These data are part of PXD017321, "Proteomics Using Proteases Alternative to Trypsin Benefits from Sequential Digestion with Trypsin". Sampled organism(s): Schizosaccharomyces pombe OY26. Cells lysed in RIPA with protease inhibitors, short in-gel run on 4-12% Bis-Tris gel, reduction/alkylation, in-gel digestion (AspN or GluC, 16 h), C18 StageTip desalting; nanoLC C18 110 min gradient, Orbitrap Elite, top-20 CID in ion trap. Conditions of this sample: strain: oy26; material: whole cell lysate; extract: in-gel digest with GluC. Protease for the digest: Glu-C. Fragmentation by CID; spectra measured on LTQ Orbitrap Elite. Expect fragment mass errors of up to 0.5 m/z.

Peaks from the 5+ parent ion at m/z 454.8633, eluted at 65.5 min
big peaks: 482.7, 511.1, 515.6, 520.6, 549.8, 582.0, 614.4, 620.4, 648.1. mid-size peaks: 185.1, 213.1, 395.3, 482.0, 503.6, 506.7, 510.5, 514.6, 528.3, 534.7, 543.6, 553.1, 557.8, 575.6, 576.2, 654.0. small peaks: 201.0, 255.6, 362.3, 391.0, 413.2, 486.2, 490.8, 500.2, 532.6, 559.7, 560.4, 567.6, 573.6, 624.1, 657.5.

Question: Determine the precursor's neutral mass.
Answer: 2269.280 Da, i.e. (m/z − 1.00728) × 5.

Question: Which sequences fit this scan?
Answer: VLVTDPSNPTKLVAFKQRKE
P(correct): 99%

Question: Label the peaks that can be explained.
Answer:
185.1 → a2
213.1 → b2
395.3 → b4-18
413.2 → b4
482.7 → y12(3+)
520.6 → y13(3+)
528.3 → b5
549.8 → y14(3+)
560.4 → y4
582.0 → y15(3+)
620.4 → y16(3+)
624.1 → y10(2+)
654.0 → y17(3+)

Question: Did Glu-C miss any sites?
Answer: No missed cleavages.

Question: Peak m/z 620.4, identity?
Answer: What appears at m/z 620.4 is y16(3+), namely the last 16 residues (DPSNPTKLVAFKQRKE), charge 3+.

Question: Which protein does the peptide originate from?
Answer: Respiratory supercomplex factor 2 homolog C1565.01 (rcf2, Q9P3B2), residues 174 to 193.